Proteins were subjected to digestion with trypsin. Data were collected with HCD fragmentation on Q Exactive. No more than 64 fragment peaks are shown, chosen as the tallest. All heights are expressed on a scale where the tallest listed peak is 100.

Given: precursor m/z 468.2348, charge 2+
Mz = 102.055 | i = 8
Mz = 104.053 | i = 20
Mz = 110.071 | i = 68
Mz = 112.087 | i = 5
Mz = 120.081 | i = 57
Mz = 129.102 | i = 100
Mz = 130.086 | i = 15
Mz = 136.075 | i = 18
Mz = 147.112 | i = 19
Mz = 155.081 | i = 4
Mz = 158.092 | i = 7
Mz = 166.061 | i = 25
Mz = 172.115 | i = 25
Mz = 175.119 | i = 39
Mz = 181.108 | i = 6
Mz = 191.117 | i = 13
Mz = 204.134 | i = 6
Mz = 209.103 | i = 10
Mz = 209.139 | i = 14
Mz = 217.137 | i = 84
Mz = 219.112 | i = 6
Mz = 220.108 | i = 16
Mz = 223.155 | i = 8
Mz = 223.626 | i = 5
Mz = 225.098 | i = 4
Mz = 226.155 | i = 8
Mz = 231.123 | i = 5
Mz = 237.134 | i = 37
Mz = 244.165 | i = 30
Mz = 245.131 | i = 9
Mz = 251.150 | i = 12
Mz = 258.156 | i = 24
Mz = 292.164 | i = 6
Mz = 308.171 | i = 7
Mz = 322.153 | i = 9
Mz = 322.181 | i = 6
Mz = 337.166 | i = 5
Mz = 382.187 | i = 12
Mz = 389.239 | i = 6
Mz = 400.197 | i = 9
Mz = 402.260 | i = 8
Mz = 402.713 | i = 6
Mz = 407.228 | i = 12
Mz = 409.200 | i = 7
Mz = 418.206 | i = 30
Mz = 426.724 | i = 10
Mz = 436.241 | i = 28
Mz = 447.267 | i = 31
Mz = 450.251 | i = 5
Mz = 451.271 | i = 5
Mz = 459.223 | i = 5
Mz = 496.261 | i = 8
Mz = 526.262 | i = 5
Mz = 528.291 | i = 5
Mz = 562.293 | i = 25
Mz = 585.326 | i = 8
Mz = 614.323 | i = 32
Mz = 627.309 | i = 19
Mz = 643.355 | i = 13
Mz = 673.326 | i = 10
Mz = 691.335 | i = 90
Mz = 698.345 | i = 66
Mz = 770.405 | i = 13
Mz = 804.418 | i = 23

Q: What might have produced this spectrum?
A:
- MIEDSGKR [0.98]

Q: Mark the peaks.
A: 102.055 is imm E; 104.053 is imm M; 112.087 is imm R-17; 158.092 is y1-17; 175.119 is y1; 217.137 is a2; 245.131 is b2; 337.166 is y6-18^2+; 402.713 is y7^2+; 447.267 is y4; 459.223 is prec-18^2+; 562.293 is y5; 673.326 is y6-18; 691.335 is y6; 804.418 is y7

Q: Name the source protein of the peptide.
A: Dystrobrevin alpha (DTNA, Q9Y4J8), residues 1 to 8.

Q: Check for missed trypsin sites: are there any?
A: The missed-cleavage count is 1, with no cut after K7.

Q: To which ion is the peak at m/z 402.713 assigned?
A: The ion y7^2+ accounts for m/z 402.713: the last 7 residues (IEDSGKR), charge 2+.

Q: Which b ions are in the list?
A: b2.